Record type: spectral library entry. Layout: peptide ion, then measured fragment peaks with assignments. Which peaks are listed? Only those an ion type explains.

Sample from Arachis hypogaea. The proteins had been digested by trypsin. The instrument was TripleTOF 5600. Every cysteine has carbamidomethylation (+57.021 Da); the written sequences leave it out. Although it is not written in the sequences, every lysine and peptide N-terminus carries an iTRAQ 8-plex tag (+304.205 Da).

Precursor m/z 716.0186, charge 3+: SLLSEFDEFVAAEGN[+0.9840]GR
232.137: 999 y2
505.322: 392 b2
604.273: 480 y6
618.405: 306 b3
675.304: 678 y7
834.502: 438 b5
1096.568: 297 b7
1225.626: 489 b8
Match probability: 0.95